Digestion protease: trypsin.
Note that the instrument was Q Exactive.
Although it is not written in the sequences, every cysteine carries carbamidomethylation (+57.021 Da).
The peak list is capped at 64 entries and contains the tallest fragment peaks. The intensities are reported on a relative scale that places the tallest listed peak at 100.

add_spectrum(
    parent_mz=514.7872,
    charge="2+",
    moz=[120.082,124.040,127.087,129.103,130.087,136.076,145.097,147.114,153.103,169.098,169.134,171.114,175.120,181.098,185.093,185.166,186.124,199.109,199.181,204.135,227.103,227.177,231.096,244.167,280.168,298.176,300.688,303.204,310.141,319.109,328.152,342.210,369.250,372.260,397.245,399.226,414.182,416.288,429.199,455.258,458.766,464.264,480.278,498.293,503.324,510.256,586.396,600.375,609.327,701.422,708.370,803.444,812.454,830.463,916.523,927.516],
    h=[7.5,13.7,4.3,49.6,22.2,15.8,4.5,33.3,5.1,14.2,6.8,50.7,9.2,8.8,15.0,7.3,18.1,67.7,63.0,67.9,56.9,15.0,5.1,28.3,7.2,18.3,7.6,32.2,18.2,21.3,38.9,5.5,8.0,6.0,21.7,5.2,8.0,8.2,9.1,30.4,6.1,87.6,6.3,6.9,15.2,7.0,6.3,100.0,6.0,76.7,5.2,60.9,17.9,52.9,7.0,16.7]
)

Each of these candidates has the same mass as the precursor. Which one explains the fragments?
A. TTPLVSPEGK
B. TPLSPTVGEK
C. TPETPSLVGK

The answer is C, TPETPSLVGK.

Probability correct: 0.99
Peak identities:
147.114	y1
204.135	y2
303.204	y3
416.288	y4
503.324	y5
600.375	y6
300.688	y6++
701.422	y7
830.463	y8
927.516	y9
464.264	y9++
199.109	b2
328.152	b3
429.199	b4
129.103	y1-H2O
130.087	y1-NH3
186.124	y2-H2O
342.210	y7-H2O++
812.454	y8-H2O
455.258	y9-H2O++
181.098	b2-H2O
310.141	b3-H2O
171.114	a2
185.093	internal PS
227.103	internal PE
280.168	internal PSL-H2O
298.176	internal PSL
397.245	internal PSLV
399.226	internal TPSL